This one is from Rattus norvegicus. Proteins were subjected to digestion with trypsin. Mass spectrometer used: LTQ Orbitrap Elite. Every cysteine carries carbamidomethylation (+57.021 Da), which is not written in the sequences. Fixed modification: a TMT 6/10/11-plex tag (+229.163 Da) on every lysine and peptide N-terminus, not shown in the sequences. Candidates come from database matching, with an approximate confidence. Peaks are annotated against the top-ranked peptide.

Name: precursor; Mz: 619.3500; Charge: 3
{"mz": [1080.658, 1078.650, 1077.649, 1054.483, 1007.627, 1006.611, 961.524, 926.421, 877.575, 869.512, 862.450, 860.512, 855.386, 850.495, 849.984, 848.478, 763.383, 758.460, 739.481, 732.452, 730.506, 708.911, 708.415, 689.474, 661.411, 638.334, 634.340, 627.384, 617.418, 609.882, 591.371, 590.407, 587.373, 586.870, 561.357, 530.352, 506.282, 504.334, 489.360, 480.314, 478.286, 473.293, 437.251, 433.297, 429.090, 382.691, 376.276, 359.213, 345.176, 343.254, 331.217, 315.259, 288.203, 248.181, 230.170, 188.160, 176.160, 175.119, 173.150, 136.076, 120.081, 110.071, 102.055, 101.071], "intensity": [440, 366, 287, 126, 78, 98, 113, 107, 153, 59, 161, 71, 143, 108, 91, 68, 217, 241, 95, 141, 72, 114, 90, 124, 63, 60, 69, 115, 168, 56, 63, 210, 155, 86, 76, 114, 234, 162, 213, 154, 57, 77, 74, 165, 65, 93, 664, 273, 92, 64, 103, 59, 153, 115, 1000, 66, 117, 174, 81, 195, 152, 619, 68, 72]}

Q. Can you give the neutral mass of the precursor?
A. 1855.028 Da; that is (m/z − 1.00728) times 3.

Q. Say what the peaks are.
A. 376.276 = y1; 489.360 = y2; 590.407 = y3; 689.474 = y4; 638.334 = b4; 855.386 = b6; 926.421 = b7; 1054.483 = b8; 101.071 = immonium Q; 136.076 = immonium Y; 230.170 = cleaved tag

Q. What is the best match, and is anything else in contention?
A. YSGTCGAQLVTLK
Estimated probability: 0.99
Next best: nothing close

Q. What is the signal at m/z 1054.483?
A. Ion: b8. m/z: 1054.483. Corresponds to the first 8 residues (YSGTCGAQ), charge 1+.

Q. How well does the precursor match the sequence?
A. The error is +0.1 ppm, given a calculated m/z of 619.3499.

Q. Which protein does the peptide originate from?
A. Lysosome-associated membrane glycoprotein 1 (Lamp1, P14562), residues 256 to 268.

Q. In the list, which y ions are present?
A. y1, y2, y3 and y4.